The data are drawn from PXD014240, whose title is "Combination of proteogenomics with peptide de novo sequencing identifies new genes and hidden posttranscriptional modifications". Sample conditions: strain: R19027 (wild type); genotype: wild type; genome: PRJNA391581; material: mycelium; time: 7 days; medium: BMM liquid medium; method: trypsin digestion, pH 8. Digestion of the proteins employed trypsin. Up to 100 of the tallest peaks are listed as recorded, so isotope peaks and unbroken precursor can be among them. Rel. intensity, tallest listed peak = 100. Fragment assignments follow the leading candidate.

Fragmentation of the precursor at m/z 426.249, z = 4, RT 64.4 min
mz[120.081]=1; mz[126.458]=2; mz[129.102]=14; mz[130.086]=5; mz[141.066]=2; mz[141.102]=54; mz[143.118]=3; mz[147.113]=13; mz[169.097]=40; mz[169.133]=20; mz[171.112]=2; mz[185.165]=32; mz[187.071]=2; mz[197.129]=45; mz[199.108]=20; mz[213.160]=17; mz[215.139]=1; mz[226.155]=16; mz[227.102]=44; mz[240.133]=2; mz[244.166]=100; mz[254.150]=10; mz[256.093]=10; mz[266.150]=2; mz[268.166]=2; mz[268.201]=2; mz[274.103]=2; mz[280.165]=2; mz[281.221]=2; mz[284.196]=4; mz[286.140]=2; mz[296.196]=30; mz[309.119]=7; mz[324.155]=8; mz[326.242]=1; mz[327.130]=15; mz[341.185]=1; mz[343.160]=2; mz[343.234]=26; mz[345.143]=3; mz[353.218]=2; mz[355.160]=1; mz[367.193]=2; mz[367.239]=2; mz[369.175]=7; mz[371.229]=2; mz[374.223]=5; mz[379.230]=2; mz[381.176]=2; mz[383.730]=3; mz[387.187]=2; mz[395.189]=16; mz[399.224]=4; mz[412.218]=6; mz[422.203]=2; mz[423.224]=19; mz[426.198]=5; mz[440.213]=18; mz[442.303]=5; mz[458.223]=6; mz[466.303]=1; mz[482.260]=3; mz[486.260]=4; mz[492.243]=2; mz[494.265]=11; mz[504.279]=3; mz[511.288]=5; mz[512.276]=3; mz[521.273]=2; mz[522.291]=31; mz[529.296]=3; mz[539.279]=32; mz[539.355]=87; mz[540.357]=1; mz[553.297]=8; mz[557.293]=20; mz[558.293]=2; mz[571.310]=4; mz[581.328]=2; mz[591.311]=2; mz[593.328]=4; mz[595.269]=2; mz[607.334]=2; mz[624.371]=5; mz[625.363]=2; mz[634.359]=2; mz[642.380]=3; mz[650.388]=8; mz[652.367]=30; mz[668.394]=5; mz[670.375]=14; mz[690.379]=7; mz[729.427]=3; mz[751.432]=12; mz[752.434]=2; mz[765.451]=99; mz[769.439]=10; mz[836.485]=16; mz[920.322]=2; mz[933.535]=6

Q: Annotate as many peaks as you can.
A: y1 +K at 147.113, y2 +P at 244.166, y3 +V at 343.234, y4 +V at 442.303, y5 +P at 539.355, y6 +E at 668.394, y7 +P at 765.451, y8 +A at 836.485, y9 +P at 933.535, b2 +LV at 213.160, b3 +A at 284.196, b4 +D at 399.224, b6 +GT at 557.293, b7 +I at 670.375, b8 +V at 769.439, y1-H2O at 129.102, y1-NH3 at 130.086, y2-H2O at 226.155, y6-H2O at 650.388, y7-H2O^2+ at 374.223, b6-H2O at 539.279, b7-H2O at 652.367, b8-H2O at 751.432, a2 at 185.165, a4 at 371.229, a6 at 529.296, a7 at 642.380, PA-CO internal at 141.102, VA-CO internal at 143.118, PA internal at 169.097, VP-CO internal at 169.133, VA internal at 171.112, AD internal at 187.071, VP internal at 197.129, PE-CO internal at 199.108, TI internal at 215.139, PE internal at 227.102, DGT-H2O internal at 256.093, PAP internal at 266.150, VPA internal at 268.166, DGT internal at 274.103, VAD internal at 286.140, PVV internal at 296.196, PEP internal at 324.155, VADG internal at 343.160, ADGT internal at 345.143, DGTI internal at 387.187, PAPE internal at 395.189, PEPV internal at 423.224, PAPEP internal at 492.243, PEPVV internal at 522.291, PAPEPV internal at 591.311, y5 M+1 at 540.357, b6 M+1 at 558.293, b8-H2O M+1 at 752.434

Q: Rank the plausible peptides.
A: LVADGTIVPAPEPVVPK
ID confidence: 99%
Next best: nothing close